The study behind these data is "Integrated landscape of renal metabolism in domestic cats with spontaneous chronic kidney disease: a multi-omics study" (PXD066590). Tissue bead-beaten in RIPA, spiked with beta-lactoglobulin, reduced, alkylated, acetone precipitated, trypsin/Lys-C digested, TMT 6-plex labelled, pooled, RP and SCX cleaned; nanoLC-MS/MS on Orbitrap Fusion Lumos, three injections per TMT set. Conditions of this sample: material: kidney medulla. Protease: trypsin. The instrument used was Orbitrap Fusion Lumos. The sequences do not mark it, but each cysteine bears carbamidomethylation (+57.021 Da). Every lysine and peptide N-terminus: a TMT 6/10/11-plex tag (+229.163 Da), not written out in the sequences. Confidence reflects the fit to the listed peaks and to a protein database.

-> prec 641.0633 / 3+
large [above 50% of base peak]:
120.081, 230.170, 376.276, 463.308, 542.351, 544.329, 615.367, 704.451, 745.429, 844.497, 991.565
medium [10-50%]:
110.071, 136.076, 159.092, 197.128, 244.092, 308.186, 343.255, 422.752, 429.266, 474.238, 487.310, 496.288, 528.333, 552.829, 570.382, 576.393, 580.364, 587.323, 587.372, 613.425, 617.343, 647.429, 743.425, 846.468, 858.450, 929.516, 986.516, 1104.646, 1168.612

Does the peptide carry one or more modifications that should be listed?
No, none to report.

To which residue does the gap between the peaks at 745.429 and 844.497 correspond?
Observed 99.068, residue mass 99.068, matched to valine (V).

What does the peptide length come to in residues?
A total of 14 residues.

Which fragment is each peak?
F immonium	120.081
intact tag	230.170
b1	343.255
y1	376.276
y2	463.308
y3	576.393
y9-NH3++	580.364
y4	647.429
y5	704.451
b5	745.429
b6	844.497
b7	991.565
b8	1104.646

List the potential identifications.
LSSLDVFIIGAISK [99%]